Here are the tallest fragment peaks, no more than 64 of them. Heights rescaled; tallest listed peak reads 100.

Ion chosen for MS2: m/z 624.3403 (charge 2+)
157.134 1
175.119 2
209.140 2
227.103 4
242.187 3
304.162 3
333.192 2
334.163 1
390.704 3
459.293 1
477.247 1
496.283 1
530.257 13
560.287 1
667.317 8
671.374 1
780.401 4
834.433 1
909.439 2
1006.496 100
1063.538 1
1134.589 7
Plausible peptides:
  IKPEIHPEER 0.99
Molecular formula: C55H90N16O17; Monoisotopic mass: 1246.6670 Da; Cleavages seen: 8 of 9
Fragment matches: y1+ 175.119; int PE 227.103; b2+ 242.187; y2+ 304.162; y5++ 334.163; y6++ 390.704; int PEIH 477.247; y4+ 530.257; y5+ 667.317; y6+ 780.401; y7+ 909.439; y8+ 1006.496; y9+ 1134.589

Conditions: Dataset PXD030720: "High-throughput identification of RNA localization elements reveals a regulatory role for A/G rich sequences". Taxon: Mus musculus. Sample conditions: material: RNA pull-down eluate from differentiated neuronal cell lysate; extract: desthiobiotinylated RNA affinity purification. Proteins were digested with trypsin. Spectra from Q Exactive HF. The peak lists were processed by MaxQuant, which moves fragments of known charge to their 1+ m/z.